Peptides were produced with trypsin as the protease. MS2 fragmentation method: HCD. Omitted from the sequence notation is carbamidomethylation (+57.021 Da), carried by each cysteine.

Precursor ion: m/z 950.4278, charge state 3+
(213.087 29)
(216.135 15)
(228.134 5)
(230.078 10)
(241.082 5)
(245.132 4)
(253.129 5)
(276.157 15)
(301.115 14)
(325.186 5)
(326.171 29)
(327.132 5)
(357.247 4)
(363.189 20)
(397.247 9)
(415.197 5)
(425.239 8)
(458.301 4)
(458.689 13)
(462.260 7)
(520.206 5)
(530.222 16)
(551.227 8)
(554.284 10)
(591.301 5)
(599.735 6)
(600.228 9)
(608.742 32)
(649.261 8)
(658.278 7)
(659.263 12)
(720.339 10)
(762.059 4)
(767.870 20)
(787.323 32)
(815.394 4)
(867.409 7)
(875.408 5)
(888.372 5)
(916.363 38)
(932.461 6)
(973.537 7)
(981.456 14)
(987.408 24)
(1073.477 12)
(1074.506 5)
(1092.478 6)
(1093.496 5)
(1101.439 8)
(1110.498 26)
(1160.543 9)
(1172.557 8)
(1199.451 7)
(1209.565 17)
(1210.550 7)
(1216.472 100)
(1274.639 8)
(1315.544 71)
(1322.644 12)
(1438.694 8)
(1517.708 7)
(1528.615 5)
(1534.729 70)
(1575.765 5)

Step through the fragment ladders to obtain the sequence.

The precursor appears at m/z 950.4278 with charge 3+; its neutral mass is 2848.262 Da.

With water plus a proton (19.018) as the starting point, the y ladder from the C-terminus reads:
y2 276.157: +257.139 = a gap that fits E + K, or R + T (order open)
y3 363.189: +87.032 = S
y4 462.260: +99.071 = V
y5 591.301: +129.041 = E
y6 720.339: +129.038 = E
y7 867.409: +147.070 = F
y8 981.456: +114.047 = N
y9 1110.498: +129.042 = E
y10 1209.565: +99.067 = V
y11 1322.644: +113.079 = L/I
y13 1534.729: +212.085 = a gap that fits D + P (order open)
From the last y ion up to MH+: 1314.54 = an unresolved gap

Series: b; read from: N-terminus; start: a proton (1.007):
b ion 415.197: +414.190 = an unresolved gap
b ion 530.222: +115.025 = D
b ion 659.263: +129.041 = E
b ion 787.323: +128.060 = Q
b ion 916.363: +129.040 = E
b ion 987.408: +71.045 = A
b ion 1101.439: +114.031 = N
b ion 1216.472: +115.033 = D
b ion 1315.544: +99.072 = V

Result: <414.190>DEQEANDV<212.085>LVENFEEVS<257.139>, incomplete where a mass is shown. Leu and Ile weigh the same, so both are written L.

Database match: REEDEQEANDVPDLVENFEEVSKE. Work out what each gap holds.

REE accounts for the 414.190 gap (calc. 414.186).
PD accounts for the 212.085 gap (calc. 212.080).
KE accounts for the 257.139 gap (calc. 257.138).
Its calculated mass is 2848.252 Da, and the precursor gives 2848.262.

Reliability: 99%
Peak annotations: b10 = 1216.472, b11 = 1315.544, y13 = 1534.729, b7 = 916.363, b10^2 = 608.742, b6 = 787.323, internal PDL = 326.171, internal PD = 213.087, y9 = 1110.498, b8 = 987.408, y3 = 363.189, y13^2 = 767.870, y10 = 1209.565, b4 = 530.222, internal SK = 216.135, y2 = 276.157, y8 = 981.456, internal AND = 301.115, b7^2 = 458.689, b5 = 659.263, y11 = 1322.644, internal ND = 230.078, y6 = 720.339, internal PDLVE = 554.284, y20^2 = 1160.543, b10-17^2 = 600.228, b9^2 = 551.227, b9 = 1101.439, b11-18^2 = 649.261, internal VPDL = 425.239, y13-17 = 1517.708, y4 = 462.260, b10-17 = 1199.451, b11^2 = 658.278, y7 = 867.409, y9-18 = 1092.478, b10-18^2 = 599.735, y5 = 591.301, a7 = 888.372, internal ENFE = 520.206, b3 = 415.197